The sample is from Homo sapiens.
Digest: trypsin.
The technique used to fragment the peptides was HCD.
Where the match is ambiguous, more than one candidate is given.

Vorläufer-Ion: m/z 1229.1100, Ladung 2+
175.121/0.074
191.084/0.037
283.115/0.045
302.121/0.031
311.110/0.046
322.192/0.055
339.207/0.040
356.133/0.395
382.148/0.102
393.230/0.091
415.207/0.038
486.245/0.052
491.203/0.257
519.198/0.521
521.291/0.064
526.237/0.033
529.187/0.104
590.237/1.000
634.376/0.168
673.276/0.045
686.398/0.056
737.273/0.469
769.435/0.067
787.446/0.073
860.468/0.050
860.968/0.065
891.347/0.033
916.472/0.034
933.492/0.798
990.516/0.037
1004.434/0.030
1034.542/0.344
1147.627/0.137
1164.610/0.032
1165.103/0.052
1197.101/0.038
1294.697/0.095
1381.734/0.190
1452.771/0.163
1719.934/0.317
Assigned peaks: 175.12: y1 +R, 322.19: y2 +F, 393.23: y3 +A, 521.29: y4 +Q, 634.38: y5 +L, 933.49: y8 +PSD, 1034.54: y9 +T, 1147.63: y10 +L, 1294.70: y11 +F, 1381.73: y12 +S, 1452.77: y13 +A, 1719.93: y16 +PGL, 860.47: y16++, 916.47: y8-NH3, 356.13: b3-NH3, 519.20: b4-NH3, 590.24: b5-NH3, 283.12: M(+15.99)Y-CO internal, 311.11: M(+15.99)Y internal, 339.21: PGLA internal, 382.15: M(+15.99)YA internal, 860.97: y16++ isotope
ID: QPM(+15.99)YAMPGLASFLTPSDLQAFR
Confidence: secure, 99%
Other possibilities: none found
Calculated mass: 2456.1868 Da; Precursor error: +7.6 ppm; Share of listed intensity explained: 76%; Bond coverage: 12 of 21